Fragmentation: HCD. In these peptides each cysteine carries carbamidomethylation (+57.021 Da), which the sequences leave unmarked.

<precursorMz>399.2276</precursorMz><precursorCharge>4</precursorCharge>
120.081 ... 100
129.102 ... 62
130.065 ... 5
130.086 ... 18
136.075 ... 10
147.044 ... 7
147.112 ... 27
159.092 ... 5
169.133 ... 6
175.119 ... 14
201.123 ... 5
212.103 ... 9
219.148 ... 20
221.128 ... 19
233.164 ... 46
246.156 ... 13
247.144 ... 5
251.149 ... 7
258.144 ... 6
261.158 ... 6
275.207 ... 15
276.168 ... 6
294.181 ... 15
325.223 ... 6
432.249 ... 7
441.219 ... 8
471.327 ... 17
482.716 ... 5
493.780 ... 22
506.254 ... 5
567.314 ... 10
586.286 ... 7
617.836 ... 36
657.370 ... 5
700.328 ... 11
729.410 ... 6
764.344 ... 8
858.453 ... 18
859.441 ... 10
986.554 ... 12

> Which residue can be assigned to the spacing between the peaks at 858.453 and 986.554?
For a gap of 128.101, the match is lysine (K), with residue mass 128.095.

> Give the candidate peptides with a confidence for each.
VFITFKEEEPVKK (confidence 99%)

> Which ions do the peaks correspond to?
[(120.081, "immonium F"), (129.102, "y1-H2O"), (233.164, "int. FI-CO"), (617.836, "y10²⁺"), (147.112, "y1"), (493.780, "y8²⁺"), (219.148, "a2"), (858.453, "y7"), (130.086, "y1-NH3"), (471.327, "y4"), (275.207, "y2"), (986.554, "y8"), (567.314, "y9²⁺"), (729.410, "y6"), (261.158, "int. FI"), (276.168, "int. FK"), (325.223, "int. PVK"), (258.144, "int. KE"), (247.144, "b2")]